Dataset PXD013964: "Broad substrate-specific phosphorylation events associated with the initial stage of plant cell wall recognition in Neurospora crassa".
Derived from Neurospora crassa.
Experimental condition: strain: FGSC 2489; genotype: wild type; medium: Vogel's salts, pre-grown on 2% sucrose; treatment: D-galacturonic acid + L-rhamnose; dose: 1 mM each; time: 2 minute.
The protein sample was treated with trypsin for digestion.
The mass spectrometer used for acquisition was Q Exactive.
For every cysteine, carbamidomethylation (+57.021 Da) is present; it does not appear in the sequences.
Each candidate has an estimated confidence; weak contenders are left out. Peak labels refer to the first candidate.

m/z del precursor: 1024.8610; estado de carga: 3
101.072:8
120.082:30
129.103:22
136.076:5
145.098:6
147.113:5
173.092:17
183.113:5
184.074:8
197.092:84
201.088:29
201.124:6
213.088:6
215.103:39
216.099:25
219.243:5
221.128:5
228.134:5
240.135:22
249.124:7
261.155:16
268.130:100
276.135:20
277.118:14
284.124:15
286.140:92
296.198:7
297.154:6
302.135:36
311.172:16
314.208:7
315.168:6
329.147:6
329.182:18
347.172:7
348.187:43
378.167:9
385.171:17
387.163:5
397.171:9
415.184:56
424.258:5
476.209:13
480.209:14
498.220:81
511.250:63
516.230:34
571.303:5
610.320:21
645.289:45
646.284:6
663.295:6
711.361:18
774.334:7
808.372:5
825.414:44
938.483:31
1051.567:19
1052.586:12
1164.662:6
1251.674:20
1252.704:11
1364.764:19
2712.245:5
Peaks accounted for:
147.11 y1
261.16 y2
348.19 y3
511.25 y4
610.32 y5
711.36 y6
825.41 y7
938.48 y8
1051.57 y9
1164.66 y10
1251.67 y11
1364.76 y12
215.10 b2
286.14 b3
415.18 b4
516.23 b5
663.30 b6
129.10 y1-H2O
297.15 y5-NH3(2+)
808.37 y7-NH3
197.09 b2-H2O
268.13 b3-H2O
397.17 b4-H2O
498.22 b5-H2O
645.29 b6-H2O
774.33 b7-H2O
145.10 int. TA-CO
173.09 int. TA
183.11 int. IS-H2O
201.09 int. AE
201.12 int. IS
216.10 int. SQ
221.13 int. TF-CO
228.13 int. IN
249.12 int. TF
276.14 int. FQ
277.12 int. FE
284.12 int. TAE-H2O
296.20 int. LLS-H2O
302.14 int. TAE
311.17 int. ISQ-H2O
314.21 int. LLS
315.17 int. NTV
329.15 int. QAE
329.18 int. ISQ
347.17 int. FQA
378.17 int. ETF
101.07 imm(Q)
120.08 imm(F)
136.08 imm(Y)
Possible sequences: {"[Acetyl]-ATAETFEFQAEISQLLSLIINTVYSNK": 0.99}
Monoisotopic mass: 3071.5703 Da; Precursor error: -3.0 ppm; Backbone bonds with an ion: 17 of 26; Protein: Heat shock protein 80 (hsp80, Q1K7L5); Organism: Neurospora crassa; Precursor neutral mass: 3071.561 Da; Residues the ladder does not order: A1-T2, E7-L15